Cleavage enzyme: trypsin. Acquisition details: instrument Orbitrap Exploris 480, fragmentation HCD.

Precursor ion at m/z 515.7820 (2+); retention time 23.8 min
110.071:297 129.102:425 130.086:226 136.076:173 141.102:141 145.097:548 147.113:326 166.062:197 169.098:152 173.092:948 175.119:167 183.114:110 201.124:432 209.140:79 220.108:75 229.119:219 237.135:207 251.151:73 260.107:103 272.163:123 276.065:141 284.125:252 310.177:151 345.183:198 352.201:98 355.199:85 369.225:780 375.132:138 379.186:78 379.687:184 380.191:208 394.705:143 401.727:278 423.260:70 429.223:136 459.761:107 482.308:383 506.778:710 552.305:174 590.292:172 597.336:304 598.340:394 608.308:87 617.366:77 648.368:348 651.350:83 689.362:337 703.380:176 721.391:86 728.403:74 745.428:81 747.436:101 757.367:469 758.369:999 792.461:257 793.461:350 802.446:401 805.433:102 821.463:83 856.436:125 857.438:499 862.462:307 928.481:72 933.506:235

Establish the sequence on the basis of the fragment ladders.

A precursor at m/z 515.7820 with charge 2+ means a neutral mass of 1029.549 Da.

From the C-terminus, the y series, with water plus one proton (19.018) as its origin:
y1 147.113: +128.095 = K
y2 310.177: +163.064 = Y
y3 423.260: +113.083 = L/I
y4 552.305: +129.045 = E
y5 689.362: +137.057 = H
y6 802.446: +113.084 = L/I
Last y ion to whole peptide (MH+): 228.11 = a gap, perhaps D + L/I, or E + V, or M + P

The b-ion series, read from the N-terminus, with a start of 1.007 (one proton):
b2 229.119: +228.112 = a gap, perhaps D + L/I, or E + V, or M + P
b? 608.308: +379.189 = a stretch that the mass alone does not identify
b? 721.391: +113.083 = L/I
From the last b ion up to MH+ less water: 291.16 = a gap, perhaps K + Y

These steps get as far as [gap 228.112]LHELYK, leaving the gaps open. L is written for L/I.

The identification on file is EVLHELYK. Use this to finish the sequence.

- EV: calculated 228.111, observed 228.112
Its calculated mass is 1029.549 Da, and the precursor gives 1029.549.

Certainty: 99%
Peak labels: 110.071 = Imm-H, 129.102 = y1-H2O+, 130.086 = y1-NH3+, 136.076 = Imm-Y, 147.113 = y1+, 201.124 = a2+, 229.119 = b2+, 310.177 = y2+, 345.183 = y5++, 380.191 = int. LHE, 401.727 = y6++, 423.260 = y3+, 506.778 = p-H2O++, 552.305 = y4+, 590.292 = b5-H2O+, 608.308 = b5+, 689.362 = y5+, 703.380 = b6-H2O+, 721.391 = b6+, 802.446 = y6+
Looks chimeric with: TAVC(+57.02)DIPPR [z=2] - 173.092 = b2+, 175.119 = y1+, 272.163 = b3+, 369.225 = y3+, 482.308 = y4+, 597.336 = y5+, 757.367 = y6+, 856.436 = y7+